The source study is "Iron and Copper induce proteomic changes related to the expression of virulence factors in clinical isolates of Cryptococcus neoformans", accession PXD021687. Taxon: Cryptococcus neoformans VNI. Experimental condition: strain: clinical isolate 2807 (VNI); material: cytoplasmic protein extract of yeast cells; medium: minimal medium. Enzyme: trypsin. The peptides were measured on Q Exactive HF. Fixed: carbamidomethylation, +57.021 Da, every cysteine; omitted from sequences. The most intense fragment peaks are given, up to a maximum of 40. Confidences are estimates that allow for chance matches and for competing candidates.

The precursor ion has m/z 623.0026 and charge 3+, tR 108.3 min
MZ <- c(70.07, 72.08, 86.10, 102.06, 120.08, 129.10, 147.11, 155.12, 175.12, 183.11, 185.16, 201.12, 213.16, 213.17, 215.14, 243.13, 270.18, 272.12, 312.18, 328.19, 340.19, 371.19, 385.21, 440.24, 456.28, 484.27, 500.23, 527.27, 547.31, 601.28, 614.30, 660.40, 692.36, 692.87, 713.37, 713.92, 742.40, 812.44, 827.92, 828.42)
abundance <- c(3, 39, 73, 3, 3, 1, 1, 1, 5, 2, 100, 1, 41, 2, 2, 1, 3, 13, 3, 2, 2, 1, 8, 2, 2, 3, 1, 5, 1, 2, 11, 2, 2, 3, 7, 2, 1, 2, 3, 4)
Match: LVGDVLDTLEVVSSQHR (high, 99%)
PTMs: none | Monoisotopic mass: 1865.9847 Da | Intensity explained: 92% | Bonds covered: 11 of 16 | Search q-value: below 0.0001 | Protein: Acetyl-CoA carboxylase/biotin carboxylase (CNAG_05759, J9VTZ1) | Residues: 1361-1377 | Organism: Cryptococcus neoformans | Precursor neutral mass: 1865.986 Da | Order taken from the database: L1-V2, L6-E10
Annotated peaks: 72.08: imm. V; 86.10: imm. L/I; 102.06: imm. E; 175.12: y1; 185.16: a2; 213.16: b2; 215.14: int(TL); 243.13: int(LE); 270.18: b3; 272.12: int(VGD); 312.18: y2; 328.19: int(DVL); 371.19: int(VGDV); 385.21: b4; 440.24: y3; 456.28: a5; 484.27: b5; 527.27: y4; 614.30: y5; 692.36: y12^2; 713.37: y6; 812.44: y7; 827.92: y15^2; 828.42: y15^2 isotope